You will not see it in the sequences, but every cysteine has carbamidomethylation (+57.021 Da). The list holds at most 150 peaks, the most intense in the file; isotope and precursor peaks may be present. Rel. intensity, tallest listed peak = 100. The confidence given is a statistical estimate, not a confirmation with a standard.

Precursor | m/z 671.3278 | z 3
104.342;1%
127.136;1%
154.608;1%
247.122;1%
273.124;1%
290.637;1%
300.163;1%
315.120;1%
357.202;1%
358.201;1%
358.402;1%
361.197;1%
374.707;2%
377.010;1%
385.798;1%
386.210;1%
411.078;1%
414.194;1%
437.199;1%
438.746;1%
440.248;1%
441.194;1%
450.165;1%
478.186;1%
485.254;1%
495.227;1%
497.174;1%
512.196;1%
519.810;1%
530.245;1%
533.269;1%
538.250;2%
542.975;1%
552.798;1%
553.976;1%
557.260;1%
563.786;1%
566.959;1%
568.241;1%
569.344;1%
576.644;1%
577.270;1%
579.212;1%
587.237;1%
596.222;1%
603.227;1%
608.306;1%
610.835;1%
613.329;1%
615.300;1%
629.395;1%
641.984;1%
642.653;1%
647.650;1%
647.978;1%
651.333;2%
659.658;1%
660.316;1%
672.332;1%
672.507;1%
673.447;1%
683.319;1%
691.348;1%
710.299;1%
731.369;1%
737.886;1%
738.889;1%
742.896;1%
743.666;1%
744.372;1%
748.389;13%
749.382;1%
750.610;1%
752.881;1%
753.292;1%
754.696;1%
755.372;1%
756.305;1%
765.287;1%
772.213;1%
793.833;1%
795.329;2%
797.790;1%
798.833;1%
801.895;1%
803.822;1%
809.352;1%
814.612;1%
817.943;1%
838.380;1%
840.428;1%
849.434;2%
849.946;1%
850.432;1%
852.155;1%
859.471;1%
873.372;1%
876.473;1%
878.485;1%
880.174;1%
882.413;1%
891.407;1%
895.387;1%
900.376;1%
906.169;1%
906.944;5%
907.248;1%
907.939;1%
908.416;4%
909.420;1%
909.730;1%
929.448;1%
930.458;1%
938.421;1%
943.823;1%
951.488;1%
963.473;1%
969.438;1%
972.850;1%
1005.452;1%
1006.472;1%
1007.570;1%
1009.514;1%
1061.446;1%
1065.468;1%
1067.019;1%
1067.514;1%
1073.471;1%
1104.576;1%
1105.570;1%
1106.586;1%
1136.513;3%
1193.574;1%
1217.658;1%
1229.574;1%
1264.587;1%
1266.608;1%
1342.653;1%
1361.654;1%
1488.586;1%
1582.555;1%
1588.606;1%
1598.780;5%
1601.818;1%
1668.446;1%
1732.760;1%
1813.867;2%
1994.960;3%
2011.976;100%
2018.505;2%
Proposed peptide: AQDVDHELPMKPITMMR
Chance of being right: 0.99
Competing matches: none found
Formula: C85H142N24O26S3; Error: -3.7 ppm; Explained intensity: 76%; Bond coverage: 11 of 16; Precursor neutral mass: 2010.962 Da; Residues the ladder does not order: D5-E7, P9-M10, M15-R17
Annotated peaks: 437.199 y3, 438.746 y7(2+), 512.196 b5-NH3, 538.250 y4, 647.650 y16(3+), 651.333 y5, 748.389 y6, 795.329 b7, 840.428 y14-H2O(2+), 849.434 y14(2+), 876.473 y7, 906.944 y15(2+), 908.416 b8, 909.420 b8 M+1, 1104.576 y9, 1105.570 y9 M+1, 1136.513 b10, 1217.658 y10, 1361.654 b12, 1598.780 y13, 2011.976 prec

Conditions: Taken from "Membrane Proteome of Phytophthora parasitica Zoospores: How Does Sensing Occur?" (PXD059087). The analysed material came from Phytophthora nicotianae. Sample conditions: material: zoospore flagella membrane fraction; time: zoospore stage; medium: V8 liquid medium, then 2% water agar for 7 days, zoospores released in water; extract: membrane-enriched (Mem-PER), SDS-PAGE gel band in-gel tryptic digest. Protease used: trypsin. Acquisition was done on timsTOF Pro.